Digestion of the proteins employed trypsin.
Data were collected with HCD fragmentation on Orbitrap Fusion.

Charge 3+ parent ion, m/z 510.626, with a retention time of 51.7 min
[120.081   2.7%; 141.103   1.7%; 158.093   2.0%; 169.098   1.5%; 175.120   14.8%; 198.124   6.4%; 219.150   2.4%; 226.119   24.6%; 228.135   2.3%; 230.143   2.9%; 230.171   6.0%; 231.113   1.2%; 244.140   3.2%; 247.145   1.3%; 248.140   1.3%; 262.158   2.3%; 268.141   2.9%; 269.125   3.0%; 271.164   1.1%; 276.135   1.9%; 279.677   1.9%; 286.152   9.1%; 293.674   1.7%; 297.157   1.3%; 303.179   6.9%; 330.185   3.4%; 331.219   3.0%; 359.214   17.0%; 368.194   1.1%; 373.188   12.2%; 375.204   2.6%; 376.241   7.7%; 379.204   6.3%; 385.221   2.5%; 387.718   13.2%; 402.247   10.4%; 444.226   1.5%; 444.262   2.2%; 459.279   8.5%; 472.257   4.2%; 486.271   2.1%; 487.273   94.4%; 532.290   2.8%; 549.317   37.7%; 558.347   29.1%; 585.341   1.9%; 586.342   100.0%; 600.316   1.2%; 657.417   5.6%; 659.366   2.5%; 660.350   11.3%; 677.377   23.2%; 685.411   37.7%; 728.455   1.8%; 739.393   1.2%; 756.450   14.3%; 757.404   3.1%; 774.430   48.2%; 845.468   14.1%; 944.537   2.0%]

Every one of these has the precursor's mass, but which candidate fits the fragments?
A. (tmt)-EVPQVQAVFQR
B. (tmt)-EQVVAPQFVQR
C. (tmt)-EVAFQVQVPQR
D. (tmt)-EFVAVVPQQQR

(tmt)-EQVVAPQFVQR, choice B.

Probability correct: 99%
Fragment ions: 586.342 is b3, 487.273 is b2, 774.430 is y6, 549.317 is y4, 685.411 is b4, 558.347 is a3, 226.119 is internal PQ, 677.377 is y5, 359.214 is b1, 175.120 is y1, 756.450 is b5, 845.468 is y7, 387.718 is y6²⁺, 373.188 is internal PQF, 660.350 is y5-NH3, 402.247 is y3, 286.152 is y2-NH3, 459.279 is a2, 303.179 is y2, 198.124 is internal PQ-CO, 379.204 is y6-NH3²⁺, 230.171 is whole tag, 657.417 is a4, 472.257 is internal PQFV, 757.404 is y6-NH3, 331.219 is a1, 532.290 is y4-NH3, 120.081 is imm(F), 375.204 is internal QFV, 385.221 is y3-NH3, 219.150 is internal FV-CO, 228.135 is internal QV, 944.537 is y8, 158.093 is y1-NH3, 276.135 is internal QF, 728.455 is a5, 141.103 is internal AP-CO, 444.226 is internal APQF, 169.098 is internal AP, 248.140 is internal QF-CO, 247.145 is internal FV, 297.157 is internal APQ, 600.316 is internal PQFVQ